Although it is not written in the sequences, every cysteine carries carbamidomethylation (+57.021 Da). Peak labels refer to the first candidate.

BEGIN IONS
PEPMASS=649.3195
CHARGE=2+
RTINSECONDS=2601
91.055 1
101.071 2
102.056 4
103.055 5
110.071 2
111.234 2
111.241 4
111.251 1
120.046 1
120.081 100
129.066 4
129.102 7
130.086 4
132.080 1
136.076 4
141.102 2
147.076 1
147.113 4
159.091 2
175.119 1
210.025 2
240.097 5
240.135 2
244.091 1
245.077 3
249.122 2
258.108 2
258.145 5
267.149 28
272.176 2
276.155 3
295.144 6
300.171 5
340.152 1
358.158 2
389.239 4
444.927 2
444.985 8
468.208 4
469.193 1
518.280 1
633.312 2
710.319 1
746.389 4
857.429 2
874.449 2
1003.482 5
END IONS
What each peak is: [(147.113, "y1"), (276.155, "y2"), (389.239, "y3"), (518.280, "y4"), (633.312, "y5"), (746.389, "y6"), (874.449, "y7"), (1003.482, "y8"), (295.144, "b2"), (129.102, "y1-H2O"), (130.086, "y1-NH3"), (258.145, "y2-H2O"), (857.429, "y7-NH3"), (267.149, "a2"), (240.097, "internal EQ-H2O"), (245.077, "internal DQ(deam)"), (258.108, "internal EQ"), (358.158, "internal LDQ(deam)"), (101.071, "imm Q"), (102.056, "imm E"), (120.081, "imm F")]
Possible sequences:
- FFEQLDQ(deam)IEK (almost certain, 99%)
PTMs: deamidation on Q7; Calculated mass: 1296.6238 Da; Backbone bonds with an ion: 8 of 9; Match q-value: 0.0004; Precursor neutral mass: 1296.624 Da; Stretches of unproven order: none

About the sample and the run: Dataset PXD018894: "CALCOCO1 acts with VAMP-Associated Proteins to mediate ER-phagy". Source species: Homo sapiens. Experimental condition: strain: Flp-In T-REx HEK293; material: cell lysate; genotype: stable expression of EGFP-CALCOCO1; treatment: bait: EGFP-CALCOCO1; extract: GFP immunoprecipitate. Proteins were digested with trypsin. The spectra come from Q Exactive, and fragmentation was by HCD.